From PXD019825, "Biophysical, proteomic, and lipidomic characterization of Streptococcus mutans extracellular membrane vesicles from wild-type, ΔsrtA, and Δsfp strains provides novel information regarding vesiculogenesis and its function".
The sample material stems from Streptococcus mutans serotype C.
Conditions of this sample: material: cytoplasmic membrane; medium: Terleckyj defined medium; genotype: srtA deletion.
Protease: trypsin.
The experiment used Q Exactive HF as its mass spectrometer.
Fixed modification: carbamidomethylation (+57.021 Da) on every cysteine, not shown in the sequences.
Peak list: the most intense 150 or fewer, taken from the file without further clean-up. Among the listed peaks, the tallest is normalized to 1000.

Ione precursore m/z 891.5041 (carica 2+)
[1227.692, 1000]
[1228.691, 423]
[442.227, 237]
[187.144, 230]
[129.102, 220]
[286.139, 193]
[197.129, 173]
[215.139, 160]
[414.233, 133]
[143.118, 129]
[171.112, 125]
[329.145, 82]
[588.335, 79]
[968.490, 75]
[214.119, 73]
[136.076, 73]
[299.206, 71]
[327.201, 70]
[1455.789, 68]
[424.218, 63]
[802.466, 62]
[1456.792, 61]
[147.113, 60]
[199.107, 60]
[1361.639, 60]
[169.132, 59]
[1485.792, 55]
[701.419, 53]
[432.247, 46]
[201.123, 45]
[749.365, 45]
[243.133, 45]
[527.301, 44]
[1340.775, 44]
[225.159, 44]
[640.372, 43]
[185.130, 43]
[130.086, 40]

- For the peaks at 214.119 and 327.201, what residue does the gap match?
  They sit 113.082 apart, and that matches leucine or isoleucine (L/I) (residue mass 113.084).

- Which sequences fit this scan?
  GVGIDIPTVQTIAQEIK
ID confidence: 0.99

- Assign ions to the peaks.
  - 147.113: y1 +K
- 588.335: y5
- 701.419: y6 +I
- 802.466: y7 +T
- 1227.692: y11
- 1340.775: y12 +I
- 1455.789: y13 +D
- 214.119: b3 +GVG
- 327.201: b4 +I
- 442.227: b5 +D
- 130.086: y1-NH3
- 424.218: b5-H2O
- 129.102: a2
- 299.206: a4
- 414.233: a5
- 143.118: int GI-CO
- 171.112: int GI
- 185.130: int IA
- 187.144: int TI-CO
- 197.129: int TI-H2O
- 199.107: int PT
- 201.123: int TV
- 215.139: int TI
- 243.133: int EI
- 286.139: int GID
- 329.145: int AQE
- 1228.691: y11 isotope
- 1456.792: y13 isotope

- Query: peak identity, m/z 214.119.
  What appears at m/z 214.119 is b3, namely the first 3 residues (GVG), charge 1+.

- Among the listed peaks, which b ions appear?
  b3, b4 and b5.